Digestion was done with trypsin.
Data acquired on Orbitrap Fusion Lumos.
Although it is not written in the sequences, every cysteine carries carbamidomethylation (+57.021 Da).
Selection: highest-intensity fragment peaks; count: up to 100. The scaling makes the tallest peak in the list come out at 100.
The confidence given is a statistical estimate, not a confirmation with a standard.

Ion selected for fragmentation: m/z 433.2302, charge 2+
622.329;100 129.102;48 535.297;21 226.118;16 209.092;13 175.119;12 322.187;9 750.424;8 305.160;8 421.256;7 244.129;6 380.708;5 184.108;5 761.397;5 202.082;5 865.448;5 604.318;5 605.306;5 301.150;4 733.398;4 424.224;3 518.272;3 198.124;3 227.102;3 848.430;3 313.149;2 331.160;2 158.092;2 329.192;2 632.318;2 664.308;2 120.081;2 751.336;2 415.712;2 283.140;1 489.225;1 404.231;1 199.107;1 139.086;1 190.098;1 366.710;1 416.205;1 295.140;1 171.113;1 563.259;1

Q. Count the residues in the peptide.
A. It has 7 residues.

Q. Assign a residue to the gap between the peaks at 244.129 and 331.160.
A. Gap: 87.031 | Match: serine (S) | Residue mass: 87.032

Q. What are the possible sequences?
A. DKSNVFR
Chance of being right: 99%

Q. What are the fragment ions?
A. F immonium at 120.08, y1-NH3 at 158.09, y1 at 175.12, internal-SN at 202.08, b2-H2O at 226.12, b2-NH3 at 227.10, b2 at 244.13, internal-SNV-H2O at 283.14, internal-SNV at 301.15, y2-NH3 at 305.16, b3-H2O at 313.15, y2 at 322.19, b3 at 331.16, y6-H2O(2+) at 366.71, y3-NH3 at 404.23, y3 at 421.26, parent-H2O(2+) at 424.22, y4-NH3 at 518.27, y4 at 535.30, y5-H2O at 604.32, y5-NH3 at 605.31, y5 at 622.33, y6-NH3 at 733.40, y6 at 750.42, parent at 865.45